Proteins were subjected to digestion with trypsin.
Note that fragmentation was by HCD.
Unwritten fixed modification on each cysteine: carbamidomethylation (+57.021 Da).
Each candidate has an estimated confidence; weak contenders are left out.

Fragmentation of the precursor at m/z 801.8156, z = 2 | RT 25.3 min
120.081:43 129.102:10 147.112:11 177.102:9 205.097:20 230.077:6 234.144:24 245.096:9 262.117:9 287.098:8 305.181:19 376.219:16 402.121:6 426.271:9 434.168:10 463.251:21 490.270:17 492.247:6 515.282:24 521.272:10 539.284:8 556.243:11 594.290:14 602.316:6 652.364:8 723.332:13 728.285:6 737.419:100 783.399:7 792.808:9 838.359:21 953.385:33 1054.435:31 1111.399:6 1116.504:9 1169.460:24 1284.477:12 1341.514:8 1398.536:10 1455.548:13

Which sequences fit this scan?
FGGGDDTDDEMSAASK (prob. 99%)

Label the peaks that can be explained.
120.081 is immonium F, 129.102 is y1-18, 147.112 is y1, 177.102 is a2, 205.097 is b2, 230.077 is internal-GGD, 234.144 is y2, 262.117 is b3, 287.098 is internal-GGGD, 305.181 is y3, 376.219 is y4, 434.168 is b5, 463.251 is y5, 594.290 is y6, 723.332 is y7, 728.285 is y15^2+, 792.808 is parent-18^2+, 838.359 is y8, 953.385 is y9, 1054.435 is y10, 1169.460 is y11, 1284.477 is y12, 1341.514 is y13, 1398.536 is y14, 1455.548 is y15